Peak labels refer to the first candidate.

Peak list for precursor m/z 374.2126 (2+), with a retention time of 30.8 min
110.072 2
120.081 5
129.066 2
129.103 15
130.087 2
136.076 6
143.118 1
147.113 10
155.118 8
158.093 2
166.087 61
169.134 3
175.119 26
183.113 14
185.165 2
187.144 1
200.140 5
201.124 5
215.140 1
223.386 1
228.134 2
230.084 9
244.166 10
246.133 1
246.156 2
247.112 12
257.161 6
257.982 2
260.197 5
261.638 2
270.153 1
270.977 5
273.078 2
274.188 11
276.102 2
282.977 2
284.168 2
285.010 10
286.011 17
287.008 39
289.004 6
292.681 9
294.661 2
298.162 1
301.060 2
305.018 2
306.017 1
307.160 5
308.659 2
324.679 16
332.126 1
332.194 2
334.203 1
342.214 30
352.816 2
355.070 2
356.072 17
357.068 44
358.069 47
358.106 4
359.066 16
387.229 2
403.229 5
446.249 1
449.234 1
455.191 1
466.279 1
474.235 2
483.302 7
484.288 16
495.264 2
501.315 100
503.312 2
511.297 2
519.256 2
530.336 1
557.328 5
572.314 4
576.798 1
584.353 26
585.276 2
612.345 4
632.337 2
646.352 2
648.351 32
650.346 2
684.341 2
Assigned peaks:
y1	175.119
y2	274.188
y4	501.315
y5	648.351
y5++	324.679
b2	247.112
b4	474.235
y1-NH3	158.093
y2-NH3	257.161
y4-H2O	483.302
y4-NH3	484.288
y5-CH4SO	584.353
y5-CH4SO++	292.681
b2-CH4SO	183.113
parent-CH4SO++	342.214
Assignment: VM(+15.99)QVVR (90%)
PTMs: oxidation on M2
Error: -0.3 ppm
Explained intensity: 41%
Bond coverage: 4 of 5
Observed mass: 746.411 Da

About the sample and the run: In terms of species, the sample is from Homo sapiens. Peptides were produced with trypsin as the protease. Method used for fragmentation: HCD.